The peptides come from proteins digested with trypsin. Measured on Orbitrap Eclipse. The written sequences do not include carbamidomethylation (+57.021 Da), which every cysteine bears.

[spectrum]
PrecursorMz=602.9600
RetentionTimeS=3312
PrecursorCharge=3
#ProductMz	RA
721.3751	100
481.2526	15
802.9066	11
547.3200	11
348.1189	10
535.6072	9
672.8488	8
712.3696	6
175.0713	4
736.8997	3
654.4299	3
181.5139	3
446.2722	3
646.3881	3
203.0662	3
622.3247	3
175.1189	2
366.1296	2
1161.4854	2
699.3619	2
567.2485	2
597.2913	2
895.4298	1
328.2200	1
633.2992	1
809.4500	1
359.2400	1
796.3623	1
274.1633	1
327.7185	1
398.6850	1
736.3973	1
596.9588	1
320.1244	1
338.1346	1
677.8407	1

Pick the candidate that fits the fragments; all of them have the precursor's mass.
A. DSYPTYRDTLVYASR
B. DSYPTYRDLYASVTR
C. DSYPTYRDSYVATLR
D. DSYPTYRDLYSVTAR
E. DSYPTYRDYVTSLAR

Option E.

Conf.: secure, 99%
Peaks accounted for:
y1	175.1189
y3	359.2400
y4	446.2722
y5	547.3200
y5 2+	274.1633
y6	646.3881
y7	809.4500
y10 2+	622.3247
y11 2+	672.8488
y12 2+	721.3751
y12 3+	481.2526
y13 2+	802.9066
y13 3+	535.6072
b2	203.0662
b3	366.1296
b9	1161.4854
y12-H2O 2+	712.3696
b3-H2O	348.1189
a2	175.0713
a3	338.1346
p-H2O 3+	596.9588
int. PTYRD	633.2992
int. PTYRDY	796.3623
p-H2O 3+ iso1	597.2913